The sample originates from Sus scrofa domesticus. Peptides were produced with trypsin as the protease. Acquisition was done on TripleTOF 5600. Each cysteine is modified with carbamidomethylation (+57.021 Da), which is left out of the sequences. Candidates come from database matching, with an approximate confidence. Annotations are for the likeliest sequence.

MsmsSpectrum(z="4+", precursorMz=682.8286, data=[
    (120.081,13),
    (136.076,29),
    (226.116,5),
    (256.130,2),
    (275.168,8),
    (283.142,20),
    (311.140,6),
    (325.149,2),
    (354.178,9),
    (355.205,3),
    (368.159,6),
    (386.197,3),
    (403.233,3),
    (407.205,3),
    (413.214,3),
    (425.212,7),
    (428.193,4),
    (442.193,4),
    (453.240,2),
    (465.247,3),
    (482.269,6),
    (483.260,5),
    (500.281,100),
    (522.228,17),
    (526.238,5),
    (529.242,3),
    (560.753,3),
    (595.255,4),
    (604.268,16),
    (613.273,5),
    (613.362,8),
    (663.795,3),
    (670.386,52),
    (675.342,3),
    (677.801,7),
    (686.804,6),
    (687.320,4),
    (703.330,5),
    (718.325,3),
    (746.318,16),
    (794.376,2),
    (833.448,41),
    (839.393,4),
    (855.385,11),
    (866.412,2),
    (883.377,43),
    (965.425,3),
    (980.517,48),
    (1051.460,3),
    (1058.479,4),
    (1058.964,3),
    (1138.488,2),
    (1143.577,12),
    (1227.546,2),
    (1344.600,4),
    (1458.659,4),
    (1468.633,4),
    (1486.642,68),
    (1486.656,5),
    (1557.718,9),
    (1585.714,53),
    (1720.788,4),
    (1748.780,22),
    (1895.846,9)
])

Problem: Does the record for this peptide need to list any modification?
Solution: Modifications to report: none.

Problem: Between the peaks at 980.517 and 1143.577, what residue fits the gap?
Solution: Gap: 163.060 | Match: tyrosine (Y) | Residue mass: 163.063

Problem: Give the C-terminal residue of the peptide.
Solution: K (lysine).

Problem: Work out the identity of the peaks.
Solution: 275.168 = y3+ +GAK; 403.233 = y4+ +Q; 500.281 = y5+ +P; 613.362 = y6+ +I; 670.386 = y7+ +G; 833.448 = y8+ +Y; 980.517 = y9+ +F; 1143.577 = y10+ +Y; 407.205 = b3+ +YSR; 522.228 = b4+ +D; 746.318 = b6+ +SH; 883.377 = b7+ +H; 442.193 = b7++; 1051.460 = b9+ +PA; 526.238 = b9++; 1138.488 = b10+ +S; 613.273 = b11++ +S; 686.804 = b12++ +F; 1486.642 = b13+ +N; 1585.714 = b14+ +V; 529.242 = b14+++; 1748.780 = b15+ +Y; 1895.846 = b16+ +F; 1058.479 = b18++ +YG; 1227.546 = b21++ +IPQ; 386.197 = y4-NH3+; 483.260 = y5-NH3+; 866.412 = y16-NH3++; 560.753 = b10-H2O++; 604.268 = b11-H2O++; 677.801 = b12-H2O++; 1468.633 = b13-H2O+; 718.325 = a6+; 855.385 = a7+; 1557.718 = a14+; 1720.788 = a15+; 226.116 = internal PQ; 256.130 = internal PAS; 283.142 = internal PQG; 311.140 = internal YF; 354.178 = internal PQGA; 368.159 = internal FYG; 120.081 = immonium F; 136.076 = immonium Y

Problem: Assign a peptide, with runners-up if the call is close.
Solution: YSRDSHHPASSFNVYFYGIPQGAK
ID confidence: 0.99
Alternatives: none close

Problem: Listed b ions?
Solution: b3, b4, b6, b7, b9, b10, b11, b12, b13, b14, b15, b16, b18 and b21.

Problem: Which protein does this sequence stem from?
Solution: Carbohydrate-binding protein AQN-3 (P24020), residues 92 to 115; number of other genes with the same peptide: 7.